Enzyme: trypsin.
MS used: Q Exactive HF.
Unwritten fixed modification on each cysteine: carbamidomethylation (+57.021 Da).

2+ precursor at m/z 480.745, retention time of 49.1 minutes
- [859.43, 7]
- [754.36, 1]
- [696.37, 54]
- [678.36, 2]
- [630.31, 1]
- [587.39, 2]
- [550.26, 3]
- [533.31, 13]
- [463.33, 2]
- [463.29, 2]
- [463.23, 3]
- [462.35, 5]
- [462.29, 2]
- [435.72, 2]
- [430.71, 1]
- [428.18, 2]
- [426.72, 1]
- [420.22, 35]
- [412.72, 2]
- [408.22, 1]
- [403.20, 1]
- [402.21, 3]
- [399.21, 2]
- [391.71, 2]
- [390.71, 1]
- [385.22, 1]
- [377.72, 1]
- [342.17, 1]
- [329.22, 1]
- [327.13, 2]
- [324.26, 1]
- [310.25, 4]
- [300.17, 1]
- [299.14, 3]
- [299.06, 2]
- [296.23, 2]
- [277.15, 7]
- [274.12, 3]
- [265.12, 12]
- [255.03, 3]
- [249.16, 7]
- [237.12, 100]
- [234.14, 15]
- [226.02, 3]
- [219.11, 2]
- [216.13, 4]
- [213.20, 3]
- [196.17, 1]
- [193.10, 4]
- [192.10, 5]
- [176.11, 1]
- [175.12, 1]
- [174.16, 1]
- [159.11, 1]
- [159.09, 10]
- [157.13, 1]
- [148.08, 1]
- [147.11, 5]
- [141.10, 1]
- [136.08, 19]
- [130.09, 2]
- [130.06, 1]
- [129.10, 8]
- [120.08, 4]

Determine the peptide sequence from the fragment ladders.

The precursor at m/z 480.745 with charge 2+ has a neutral mass of 959.475 Da.

y series read C-terminus first; origin at water plus a proton (19.018):
y1 147.11: +128.09 = K
y2 234.14: +87.03 = S
y3 420.22: +186.08 = W
y4 533.31: +113.09 = L/I
y5 696.37: +163.06 = Y
y6 859.43: +163.06 = Y
Delta (MH+ - last y): 101.05 = T

b ladder, starting at 1.007 for a proton, read from the N-terminus:
b2 265.12: +264.11 = a gap (could be T + Y, in either order)
b3 428.18: +163.06 = Y

The matching sequence is TYYIWSK, which has a calculated mass of 959.475 Da. Caveat: nothing in these steps tells L from I.

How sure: 99%
Fragment assignments: 147.11 -> y1+, 234.14 -> y2+, 420.22 -> y3+, 533.31 -> y4+, 696.37 -> y5+, 859.43 -> y6+, 265.12 -> b2+, 428.18 -> b3+, 129.10 -> y1-H2O+, 130.09 -> y1-NH3+, 216.13 -> y2-H2O+, 402.21 -> y3-H2O+, 403.20 -> y3-NH3+, 678.36 -> y5-H2O+, 237.12 -> a2+, 249.16 -> internal YI-CO, 274.12 -> internal WS, 277.15 -> internal YI, 299.14 -> internal YY-CO, 300.17 -> internal IW, 327.13 -> internal YY, 463.23 -> internal YIW, 550.26 -> internal YIWS, 136.08 -> Imm-Y, 159.09 -> Imm-W